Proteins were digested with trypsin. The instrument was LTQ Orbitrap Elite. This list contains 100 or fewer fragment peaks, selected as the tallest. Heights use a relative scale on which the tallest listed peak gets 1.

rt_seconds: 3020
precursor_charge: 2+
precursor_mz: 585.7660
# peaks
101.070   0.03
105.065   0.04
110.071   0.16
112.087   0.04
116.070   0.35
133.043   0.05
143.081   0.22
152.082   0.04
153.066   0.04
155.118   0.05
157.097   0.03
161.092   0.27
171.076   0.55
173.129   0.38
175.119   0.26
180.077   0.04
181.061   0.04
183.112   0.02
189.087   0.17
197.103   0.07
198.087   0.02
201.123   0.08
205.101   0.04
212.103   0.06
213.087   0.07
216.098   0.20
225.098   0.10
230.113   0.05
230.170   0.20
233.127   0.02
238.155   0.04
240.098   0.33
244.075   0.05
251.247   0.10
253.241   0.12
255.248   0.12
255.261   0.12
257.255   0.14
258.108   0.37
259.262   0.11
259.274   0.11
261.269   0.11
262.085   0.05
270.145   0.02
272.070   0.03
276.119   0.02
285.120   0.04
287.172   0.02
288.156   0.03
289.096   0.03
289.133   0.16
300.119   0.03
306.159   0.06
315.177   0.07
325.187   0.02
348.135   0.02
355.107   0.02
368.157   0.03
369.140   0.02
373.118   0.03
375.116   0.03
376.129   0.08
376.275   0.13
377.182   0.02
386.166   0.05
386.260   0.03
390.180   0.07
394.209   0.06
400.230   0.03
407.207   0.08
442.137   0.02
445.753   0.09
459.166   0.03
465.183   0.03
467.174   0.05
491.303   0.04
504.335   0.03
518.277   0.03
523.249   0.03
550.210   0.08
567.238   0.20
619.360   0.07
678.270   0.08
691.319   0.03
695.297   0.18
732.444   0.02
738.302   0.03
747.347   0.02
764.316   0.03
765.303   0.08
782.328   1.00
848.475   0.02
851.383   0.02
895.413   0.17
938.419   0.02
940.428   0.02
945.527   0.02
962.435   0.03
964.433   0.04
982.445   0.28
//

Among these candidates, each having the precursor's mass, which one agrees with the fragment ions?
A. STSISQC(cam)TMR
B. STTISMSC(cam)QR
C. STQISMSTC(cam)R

STSISQC(cam)TMR, candidate A.

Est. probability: 0.99
Peaks accounted for:
175.119	y1
306.159	y2
407.207	y3
567.238	y4
695.297	y5
782.328	y6
895.413	y7
982.445	y8
189.087	b2
276.119	b3
289.133	y2-NH3
390.180	y3-NH3
550.210	y4-NH3
678.270	y5-NH3
765.303	y6-NH3
964.433	y8-H2O
171.076	b2-H2O
258.108	b3-H2O
161.092	a2
173.129	int SI-CO
183.112	int SI-H2O
198.087	int SQ-H2O
201.123	int SI
216.098	int SQ
244.075	int C(cam)T-H2O
262.085	int C(cam)T
270.145	int SIS-H2O
288.156	int SIS
289.096	int QC(cam)
376.129	int SQC(cam)
101.070	Q immonium
112.087	R-NH3 immonium
133.043	C(cam) immonium